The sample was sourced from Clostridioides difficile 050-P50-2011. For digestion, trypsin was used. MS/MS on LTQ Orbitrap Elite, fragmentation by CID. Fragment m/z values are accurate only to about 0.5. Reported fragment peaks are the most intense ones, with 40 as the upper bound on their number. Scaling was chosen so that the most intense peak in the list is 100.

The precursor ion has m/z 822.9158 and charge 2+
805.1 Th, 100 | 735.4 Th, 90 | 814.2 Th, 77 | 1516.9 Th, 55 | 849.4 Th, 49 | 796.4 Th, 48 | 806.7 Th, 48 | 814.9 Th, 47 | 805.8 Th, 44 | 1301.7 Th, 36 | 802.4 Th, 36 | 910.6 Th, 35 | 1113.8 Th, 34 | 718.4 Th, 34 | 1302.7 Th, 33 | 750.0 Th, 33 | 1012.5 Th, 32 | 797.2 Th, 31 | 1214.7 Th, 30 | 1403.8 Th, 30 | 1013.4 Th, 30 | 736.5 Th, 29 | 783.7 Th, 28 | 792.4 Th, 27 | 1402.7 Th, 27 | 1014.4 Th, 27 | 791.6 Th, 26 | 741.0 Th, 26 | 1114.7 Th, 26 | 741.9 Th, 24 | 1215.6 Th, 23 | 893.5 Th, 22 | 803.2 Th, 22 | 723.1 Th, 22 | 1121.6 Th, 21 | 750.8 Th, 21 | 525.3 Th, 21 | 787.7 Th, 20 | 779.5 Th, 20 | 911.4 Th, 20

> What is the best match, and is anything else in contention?
KNTSTTYNPLTNYK (prob. 99%)

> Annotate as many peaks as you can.
525.3: y4, 735.4: y6, 736.5: y6 13C, 750.0: b13++ or y13-H2O++, 779.5: b7-NH3, 796.4: b7, 797.2: b7 13C, 814.2: precursor-H2O++, 849.4: y7, 893.5: b8-NH3, 910.6: b8, 911.4: b8 13C, 1012.5: y8, 1113.8: y9, 1114.7: y9 13C, 1214.7: y10, 1215.6: y10 13C, 1301.7: y11, 1302.7: y11 13C, 1402.7: y12, 1516.9: y13

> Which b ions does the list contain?
b7 and b8.

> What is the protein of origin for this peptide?
Calcium-binding adhesion protein (SAMEA1402399_00753, A0AB74Q8X4), residues 1707 to 1720 (shared; other genes: 6).